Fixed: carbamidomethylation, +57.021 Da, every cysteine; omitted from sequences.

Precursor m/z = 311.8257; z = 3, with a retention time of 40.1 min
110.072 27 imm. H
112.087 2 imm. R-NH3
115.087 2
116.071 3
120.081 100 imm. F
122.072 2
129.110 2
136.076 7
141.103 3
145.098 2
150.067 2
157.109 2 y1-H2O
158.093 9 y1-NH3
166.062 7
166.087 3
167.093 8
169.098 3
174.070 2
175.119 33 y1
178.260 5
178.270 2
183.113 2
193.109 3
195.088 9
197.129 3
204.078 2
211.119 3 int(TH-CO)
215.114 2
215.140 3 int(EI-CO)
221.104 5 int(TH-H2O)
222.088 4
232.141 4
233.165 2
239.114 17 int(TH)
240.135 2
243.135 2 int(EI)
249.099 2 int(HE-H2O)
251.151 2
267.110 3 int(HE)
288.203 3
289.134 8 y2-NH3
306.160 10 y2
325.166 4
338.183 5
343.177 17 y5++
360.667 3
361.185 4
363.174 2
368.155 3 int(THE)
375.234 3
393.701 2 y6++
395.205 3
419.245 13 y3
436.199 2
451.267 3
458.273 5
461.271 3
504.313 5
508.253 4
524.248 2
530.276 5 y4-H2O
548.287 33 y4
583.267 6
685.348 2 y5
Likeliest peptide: FTHEIMR [confident]
Modifications: none | Chemical formula: C41H64N12O11S | Calculated mass: 932.4538 Da | Share of listed intensity explained: 68% | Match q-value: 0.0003 | From protein: Deoxyguanosinetriphosphate triphosphohydrolase-like protein (RHE_CH01817, Q2K976) | Residues: 262-268 | Organism: Rhizobium etli | Order taken from the database: none

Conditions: Biological source: Rhizobium etli CFN 42. Proteins were proteolysed with trypsin. Precursors were fragmented using HCD; instrument: LTQ.